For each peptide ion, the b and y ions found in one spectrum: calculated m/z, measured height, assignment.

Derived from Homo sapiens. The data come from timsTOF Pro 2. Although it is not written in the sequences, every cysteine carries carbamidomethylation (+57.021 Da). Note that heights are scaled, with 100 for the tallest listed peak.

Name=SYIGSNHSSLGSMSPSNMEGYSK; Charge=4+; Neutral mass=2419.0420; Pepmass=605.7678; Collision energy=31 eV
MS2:
467.207=74 b9(2+);714.313=67 y6;744.329=43 y14(2+);753.338=78 b15(2+);
759.342=100 b7;1012.440=69 y9

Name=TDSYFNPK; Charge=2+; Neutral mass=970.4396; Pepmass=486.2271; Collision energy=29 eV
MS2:
217.082=52 b2;244.166=66 y2;358.208=70 y3;505.277=78 y4;
614.246=43 b5;668.340=63 y5;755.372=100 y6;870.399=45 y7

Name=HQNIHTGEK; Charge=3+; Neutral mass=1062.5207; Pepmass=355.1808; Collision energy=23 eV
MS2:
266.125=31 b2;276.155=100 y2;286.145=45 y5(2+);315.659=17 b5(2+);
333.177=16 y3;366.183=37 b6(2+);380.168=49 b3;394.694=37 b7(2+);
434.225=50 y4;459.215=29 b8(2+);493.252=42 b4;571.283=26 y5;
630.311=18 b5

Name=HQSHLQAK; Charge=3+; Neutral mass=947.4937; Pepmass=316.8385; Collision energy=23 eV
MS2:
266.125=98 b2;302.154=65 b5(2+);346.208=50 y3;353.157=72 b3;
366.183=100 b6(2+);459.293=20 y4;490.216=63 b4;603.300=41 b5

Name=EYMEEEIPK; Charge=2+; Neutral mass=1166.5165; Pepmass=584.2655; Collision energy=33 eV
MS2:
244.166=93 y2;293.113=17 b2;357.250=7 y3;424.154=29 b3;
486.292=50 y4;553.196=33 b4;615.335=33 y5;682.239=16 b5;
744.377=100 y6;875.418=62 y7;1038.481=20 y8

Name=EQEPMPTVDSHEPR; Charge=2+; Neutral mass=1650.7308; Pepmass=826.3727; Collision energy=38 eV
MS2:
258.108=89 b2;272.172=82 y2;387.151=59 b3;401.214=79 y3;
484.204=43 b4;615.244=100 b5;712.297=64 b6;740.332=34 y6;
839.401=38 y7;1037.501=90 y9;1265.594=39 y11

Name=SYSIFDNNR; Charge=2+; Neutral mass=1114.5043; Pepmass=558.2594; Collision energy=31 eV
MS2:
518.232=100 y4;665.300=60 y5;713.314=96 b6;865.416=98 y7;
1028.480=23 y8

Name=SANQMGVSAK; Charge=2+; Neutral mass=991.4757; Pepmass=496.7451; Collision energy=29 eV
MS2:
218.150=52 y2;273.119=30 b3;305.182=47 y3;401.178=11 b4;
404.250=19 y4;461.272=100 y5;532.218=34 b5;592.312=94 y6;
720.371=59 y7;834.414=58 y8;846.377=36 b9;905.451=35 y9

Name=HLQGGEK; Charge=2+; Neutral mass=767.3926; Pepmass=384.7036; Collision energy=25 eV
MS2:
251.150=75 b2;276.155=91 y2;333.177=43 y3;379.209=24 b3;
390.198=100 y4;436.230=32 b4;493.252=49 b5;518.257=23 y5;
622.294=45 b6;631.341=74 y6

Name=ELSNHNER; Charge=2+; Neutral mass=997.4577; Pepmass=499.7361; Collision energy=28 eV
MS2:
243.134=16 b2;304.162=76 y2;330.166=51 b3;418.204=48 y3;
444.209=16 b4;555.263=72 y4;581.268=67 b5;669.306=81 y5;
695.311=72 b6;756.338=100 y6;869.422=16 y7

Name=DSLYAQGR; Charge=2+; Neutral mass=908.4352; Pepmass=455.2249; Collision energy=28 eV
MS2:
232.140=7 y2;316.150=9 b3;360.199=29 y3;431.236=80 y4;
479.214=4 b4;550.251=4 b5;594.299=100 y5;707.383=31 y6;
794.416=4 y7

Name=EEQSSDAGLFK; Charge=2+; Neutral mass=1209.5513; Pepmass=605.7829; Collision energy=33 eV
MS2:
294.181=32 y2;387.151=31 b3;407.265=25 y3;464.287=28 y4;
535.324=100 y5;650.351=7 y6;737.383=28 y7;824.415=40 y8;
952.473=13 y9

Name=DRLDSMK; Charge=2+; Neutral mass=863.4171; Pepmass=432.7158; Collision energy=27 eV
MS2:
365.185=15 y3;385.219=63 b3;480.212=28 y4;500.246=100 b4;
587.278=67 b5;593.296=22 y5;718.319=29 b6